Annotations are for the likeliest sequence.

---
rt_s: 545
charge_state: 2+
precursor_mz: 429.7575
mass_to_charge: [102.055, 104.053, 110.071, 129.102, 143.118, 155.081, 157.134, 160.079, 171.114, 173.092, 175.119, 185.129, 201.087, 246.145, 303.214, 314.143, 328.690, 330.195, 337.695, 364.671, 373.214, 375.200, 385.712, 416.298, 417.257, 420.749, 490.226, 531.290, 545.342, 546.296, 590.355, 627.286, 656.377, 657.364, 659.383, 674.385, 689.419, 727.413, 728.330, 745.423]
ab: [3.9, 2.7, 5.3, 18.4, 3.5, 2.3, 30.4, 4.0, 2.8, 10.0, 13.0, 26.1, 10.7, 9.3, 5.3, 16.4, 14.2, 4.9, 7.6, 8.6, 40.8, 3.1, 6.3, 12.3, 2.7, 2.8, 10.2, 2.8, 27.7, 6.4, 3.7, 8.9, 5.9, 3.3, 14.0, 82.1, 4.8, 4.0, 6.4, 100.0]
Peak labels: 175.12 = y(1); 303.21 = y(2); 416.30 = y(3); 545.34 = y(4); 674.39 = y(5); 337.70 = y(5)++; 745.42 = y(6); 373.21 = y(6)++; 185.13 = b(2); 656.38 = y(5)-H2O; 657.36 = y(5)-NH3; 328.69 = y(5)-H2O++; 727.41 = y(6)-H2O; 157.13 = a(2); 420.75 = prec-H2O++; 173.09 = int(AE-CO); 201.09 = int(AE); 102.06 = imm. E
Candidates, best first:
  IAEELKR | likely, 80%
  other | long shot, 20%

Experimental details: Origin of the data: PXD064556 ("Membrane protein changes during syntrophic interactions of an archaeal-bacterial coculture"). Organisms in this study: Nitratidesulfovibrio vulgaris str. Hildenborough and Methanococcus maripaludis S2. Conditions of this sample: treatment: monoculture; material: whole cells; medium: CCMA medium, anaerobic, 37 °C; time: stationary phase. Proteins were proteolysed with trypsin. MS instrument: Orbitrap Exploris 480 | fragmentation: HCD.